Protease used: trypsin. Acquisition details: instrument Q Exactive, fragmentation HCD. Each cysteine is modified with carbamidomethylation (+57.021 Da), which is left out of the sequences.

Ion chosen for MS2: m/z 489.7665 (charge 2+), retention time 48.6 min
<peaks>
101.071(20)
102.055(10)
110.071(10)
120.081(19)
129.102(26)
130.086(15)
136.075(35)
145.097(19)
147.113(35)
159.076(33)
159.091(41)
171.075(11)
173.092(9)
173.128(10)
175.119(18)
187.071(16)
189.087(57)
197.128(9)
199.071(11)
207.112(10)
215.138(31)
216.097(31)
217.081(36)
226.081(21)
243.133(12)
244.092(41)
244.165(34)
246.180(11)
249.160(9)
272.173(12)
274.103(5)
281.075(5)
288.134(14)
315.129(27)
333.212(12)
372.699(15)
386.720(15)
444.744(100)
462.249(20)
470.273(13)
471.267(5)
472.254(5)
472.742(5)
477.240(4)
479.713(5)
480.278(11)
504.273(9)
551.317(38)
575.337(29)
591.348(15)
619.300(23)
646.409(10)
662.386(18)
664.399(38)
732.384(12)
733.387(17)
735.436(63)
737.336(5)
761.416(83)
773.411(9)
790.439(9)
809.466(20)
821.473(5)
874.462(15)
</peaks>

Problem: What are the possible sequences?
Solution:
1) NEAIASFVK: confident, 99%

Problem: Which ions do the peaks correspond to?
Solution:
  102.055 imm(E)
  120.081 imm(F)
  129.102 y1-H2O
  130.086 y1-NH3
  147.113 y1
  216.097 a2
  226.081 b2-H2O
  244.092 b2
  246.180 y2
  315.129 b3
  480.278 y4
  551.317 y5
  664.399 y6
  735.436 y7

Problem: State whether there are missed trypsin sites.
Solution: No, none.

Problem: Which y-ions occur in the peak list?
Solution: y1, y2, y4, y5, y6 and y7.